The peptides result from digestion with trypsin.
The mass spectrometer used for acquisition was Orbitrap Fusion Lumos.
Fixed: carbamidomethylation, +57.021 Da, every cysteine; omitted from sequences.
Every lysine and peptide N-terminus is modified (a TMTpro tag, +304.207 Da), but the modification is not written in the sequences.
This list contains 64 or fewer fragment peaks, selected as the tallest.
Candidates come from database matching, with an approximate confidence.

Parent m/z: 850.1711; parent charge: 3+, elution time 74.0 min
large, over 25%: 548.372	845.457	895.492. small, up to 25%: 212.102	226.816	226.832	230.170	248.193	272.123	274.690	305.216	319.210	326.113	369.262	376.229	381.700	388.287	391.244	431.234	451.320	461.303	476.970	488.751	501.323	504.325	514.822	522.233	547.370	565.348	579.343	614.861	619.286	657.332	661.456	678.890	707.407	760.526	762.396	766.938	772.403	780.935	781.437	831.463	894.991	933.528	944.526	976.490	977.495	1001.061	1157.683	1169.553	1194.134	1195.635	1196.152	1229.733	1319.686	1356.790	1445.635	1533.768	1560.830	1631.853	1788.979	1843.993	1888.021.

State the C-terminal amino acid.
The residue is lysine (K).

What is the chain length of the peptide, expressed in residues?
14 residues long.

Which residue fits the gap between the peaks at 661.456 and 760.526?
A gap of 99.070 fits valine (V), residue mass 99.068.

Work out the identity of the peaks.
y1 +K 451.32, y2 +P 548.37, y2++ 274.69, y3 +I 661.46, y4 +V 760.53, b1++ +K 369.26, b3++ +QY 514.82, b4 +E 1157.68, b4++ 579.34, b5++ +A 614.86, b6++ +Q 678.89, b7++ +G 707.41, b8++ +F 780.94, b9++ +E 845.46, b10 +V 1788.98, b10++ 894.99, b11++ +V 944.53, b12++ +I 1001.06, tag ion 305.22, b8++ isotope 781.44, b10++ isotope 895.49

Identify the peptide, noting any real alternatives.
KQYEAQGFEVVIPK
Estimated confidence: near certain